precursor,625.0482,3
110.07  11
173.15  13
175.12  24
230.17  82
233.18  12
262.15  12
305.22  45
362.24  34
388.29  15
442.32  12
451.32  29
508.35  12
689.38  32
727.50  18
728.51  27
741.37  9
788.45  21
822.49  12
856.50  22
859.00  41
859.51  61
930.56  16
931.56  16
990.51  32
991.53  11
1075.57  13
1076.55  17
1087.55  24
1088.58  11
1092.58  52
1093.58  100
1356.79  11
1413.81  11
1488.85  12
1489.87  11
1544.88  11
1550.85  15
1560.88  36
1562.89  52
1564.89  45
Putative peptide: [TMTpro]-GPTEVSDK[TMTpro]K[TMTpro] (high, 99%)
Modified residues: a TMTpro tag on the N-terminus, a TMTpro tag on K8 and a TMTpro tag on K9
Precursor error: +4.8 ppm
Intensity explained: 20%
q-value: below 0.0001
Taxon: Mus musculus
Observed mass: 1872.123 Da
Fragment ions: 305.22 whole tag | 362.24 b1 | 689.38 b4 | 990.51 b7 | 451.32 y1 | 788.45 b5 | 442.32 y2^2

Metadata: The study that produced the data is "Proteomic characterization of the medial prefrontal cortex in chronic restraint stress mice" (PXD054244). Organism of origin: Mus musculus. Experimental condition: material: medial prefrontal cortex. Proteolysis was carried out with trypsin. MS/MS acquired on Orbitrap Fusion Lumos.